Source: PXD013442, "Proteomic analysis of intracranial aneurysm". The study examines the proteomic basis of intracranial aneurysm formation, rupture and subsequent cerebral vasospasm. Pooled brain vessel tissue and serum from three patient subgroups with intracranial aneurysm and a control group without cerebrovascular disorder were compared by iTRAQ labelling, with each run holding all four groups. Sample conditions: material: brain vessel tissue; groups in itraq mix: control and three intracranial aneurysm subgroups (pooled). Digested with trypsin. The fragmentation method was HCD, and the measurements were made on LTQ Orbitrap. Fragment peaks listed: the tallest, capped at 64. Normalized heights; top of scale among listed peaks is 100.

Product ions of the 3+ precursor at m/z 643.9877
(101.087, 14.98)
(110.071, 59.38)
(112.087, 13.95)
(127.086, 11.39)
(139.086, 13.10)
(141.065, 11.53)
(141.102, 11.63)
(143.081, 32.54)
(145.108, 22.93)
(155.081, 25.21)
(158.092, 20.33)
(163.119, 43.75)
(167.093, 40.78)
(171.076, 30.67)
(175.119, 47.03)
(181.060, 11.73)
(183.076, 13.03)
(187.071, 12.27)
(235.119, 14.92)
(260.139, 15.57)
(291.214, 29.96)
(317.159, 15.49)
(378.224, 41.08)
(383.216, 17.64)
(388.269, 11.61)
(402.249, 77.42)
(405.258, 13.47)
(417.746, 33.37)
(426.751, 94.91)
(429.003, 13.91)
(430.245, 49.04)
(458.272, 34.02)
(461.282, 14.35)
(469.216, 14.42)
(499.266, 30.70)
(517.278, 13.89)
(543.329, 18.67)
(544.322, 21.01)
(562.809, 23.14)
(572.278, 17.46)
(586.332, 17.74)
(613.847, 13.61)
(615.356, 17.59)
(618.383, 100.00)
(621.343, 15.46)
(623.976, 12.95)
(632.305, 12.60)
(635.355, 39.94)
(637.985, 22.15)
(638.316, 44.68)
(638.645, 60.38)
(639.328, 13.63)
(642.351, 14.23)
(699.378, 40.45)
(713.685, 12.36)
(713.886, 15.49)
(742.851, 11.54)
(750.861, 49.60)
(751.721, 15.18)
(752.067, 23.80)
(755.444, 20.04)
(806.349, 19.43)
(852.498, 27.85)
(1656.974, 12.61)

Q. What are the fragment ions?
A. 618.383: y4, 426.751: y6(2+), 402.249: a3, 638.645: precursor-NH3(3+) 13C, 110.071: H immonium, 750.861: y12(2+), 430.245: b3, 175.119: y1, 638.316: precursor-NH3(3+), 378.224: y5(2+), 499.266: b4-H2O, 852.498: y6, 562.809: y9(2+), 637.985: precursor-H2O(3+), 158.092: y1-NH3, 755.444: y5, 806.349: b6, 260.139: b1, 317.159: b2, 235.119: PH internal, 112.087: R-NH3 immonium, 517.278: b4

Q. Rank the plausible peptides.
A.
#1 [iTRAQ4plex]-DGISC[Carbamidomethyl]EASNPHGNK[iTRAQ4plex]R, probability 99%